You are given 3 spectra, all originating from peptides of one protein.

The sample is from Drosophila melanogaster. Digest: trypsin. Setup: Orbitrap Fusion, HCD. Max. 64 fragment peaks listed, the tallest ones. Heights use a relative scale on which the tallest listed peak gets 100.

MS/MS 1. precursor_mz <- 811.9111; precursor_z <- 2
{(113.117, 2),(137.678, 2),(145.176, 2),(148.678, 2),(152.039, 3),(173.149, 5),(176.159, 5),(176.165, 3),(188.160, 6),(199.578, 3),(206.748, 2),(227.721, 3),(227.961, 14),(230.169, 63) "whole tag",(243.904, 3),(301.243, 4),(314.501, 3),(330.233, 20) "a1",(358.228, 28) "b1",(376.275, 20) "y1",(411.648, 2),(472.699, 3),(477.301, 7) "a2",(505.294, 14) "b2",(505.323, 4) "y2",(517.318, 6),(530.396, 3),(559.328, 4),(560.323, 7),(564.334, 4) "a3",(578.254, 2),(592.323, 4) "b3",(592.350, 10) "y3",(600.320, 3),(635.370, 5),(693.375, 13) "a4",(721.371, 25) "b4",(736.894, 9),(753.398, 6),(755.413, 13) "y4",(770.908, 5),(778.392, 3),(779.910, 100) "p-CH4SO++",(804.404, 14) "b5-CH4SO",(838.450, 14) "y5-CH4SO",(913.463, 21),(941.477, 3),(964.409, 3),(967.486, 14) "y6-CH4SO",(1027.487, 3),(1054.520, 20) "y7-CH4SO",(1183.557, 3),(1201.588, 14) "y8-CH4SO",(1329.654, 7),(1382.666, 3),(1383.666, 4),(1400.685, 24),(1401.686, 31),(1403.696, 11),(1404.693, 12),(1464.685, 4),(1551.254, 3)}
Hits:
#1 (tmt)-QFSEM(ox)YSEK(tmt), near certain, 99%

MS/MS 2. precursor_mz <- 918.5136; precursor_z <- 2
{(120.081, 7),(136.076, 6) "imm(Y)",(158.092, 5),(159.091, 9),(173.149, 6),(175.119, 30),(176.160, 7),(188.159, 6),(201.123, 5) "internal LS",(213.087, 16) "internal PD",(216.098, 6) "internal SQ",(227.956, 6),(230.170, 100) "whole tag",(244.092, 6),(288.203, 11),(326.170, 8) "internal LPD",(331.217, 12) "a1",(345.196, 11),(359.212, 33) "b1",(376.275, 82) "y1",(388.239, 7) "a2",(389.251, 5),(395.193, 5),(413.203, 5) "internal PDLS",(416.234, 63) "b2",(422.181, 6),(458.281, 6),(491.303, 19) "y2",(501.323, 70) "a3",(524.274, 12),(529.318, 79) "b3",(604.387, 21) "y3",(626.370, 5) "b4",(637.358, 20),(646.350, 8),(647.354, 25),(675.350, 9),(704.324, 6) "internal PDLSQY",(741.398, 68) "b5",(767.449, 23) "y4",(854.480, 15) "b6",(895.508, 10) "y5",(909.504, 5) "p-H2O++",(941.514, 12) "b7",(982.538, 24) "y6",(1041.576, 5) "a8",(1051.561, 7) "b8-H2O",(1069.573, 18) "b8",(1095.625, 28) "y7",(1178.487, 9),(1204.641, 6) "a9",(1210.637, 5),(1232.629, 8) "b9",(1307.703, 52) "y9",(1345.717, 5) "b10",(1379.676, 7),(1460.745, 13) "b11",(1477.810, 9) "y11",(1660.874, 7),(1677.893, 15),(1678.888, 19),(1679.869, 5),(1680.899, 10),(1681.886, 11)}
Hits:
#1 (tmt)-EGLPDLSQYLDK(tmt), near certain, 99%

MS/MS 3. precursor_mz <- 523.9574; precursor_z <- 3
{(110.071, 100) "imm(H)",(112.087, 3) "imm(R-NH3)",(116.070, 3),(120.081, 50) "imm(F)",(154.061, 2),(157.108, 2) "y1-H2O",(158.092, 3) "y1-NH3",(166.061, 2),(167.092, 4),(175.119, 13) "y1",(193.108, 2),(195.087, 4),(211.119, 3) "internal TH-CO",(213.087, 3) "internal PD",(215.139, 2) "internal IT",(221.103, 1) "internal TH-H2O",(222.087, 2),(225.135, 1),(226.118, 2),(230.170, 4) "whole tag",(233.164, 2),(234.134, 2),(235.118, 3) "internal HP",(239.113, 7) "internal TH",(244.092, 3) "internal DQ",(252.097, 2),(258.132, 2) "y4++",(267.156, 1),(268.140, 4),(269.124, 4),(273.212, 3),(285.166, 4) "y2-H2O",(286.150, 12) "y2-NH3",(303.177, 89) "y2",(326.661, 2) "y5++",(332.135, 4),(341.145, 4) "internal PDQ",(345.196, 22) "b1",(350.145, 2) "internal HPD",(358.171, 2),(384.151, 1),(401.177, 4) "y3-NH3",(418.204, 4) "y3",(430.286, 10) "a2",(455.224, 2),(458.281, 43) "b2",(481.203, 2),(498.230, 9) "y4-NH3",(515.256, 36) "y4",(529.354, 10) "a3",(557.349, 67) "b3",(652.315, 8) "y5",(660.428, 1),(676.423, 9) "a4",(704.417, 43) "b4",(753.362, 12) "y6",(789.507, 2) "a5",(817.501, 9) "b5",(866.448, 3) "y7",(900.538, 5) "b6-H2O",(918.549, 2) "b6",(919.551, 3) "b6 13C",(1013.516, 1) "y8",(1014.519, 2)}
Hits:
#1 (tmt)-DLVFITHPDQR, near certain, 99%

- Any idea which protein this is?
  Eukaryotic translation elongation factor 2 (eEF2, P13060).

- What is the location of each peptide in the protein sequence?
  DLVFITHPDQR (85-95), QFSEMYSEK (230-238), EGLPDLSQYLDK (832-843).

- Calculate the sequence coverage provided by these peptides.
  Coverage: 32 of 844 residues, 4%.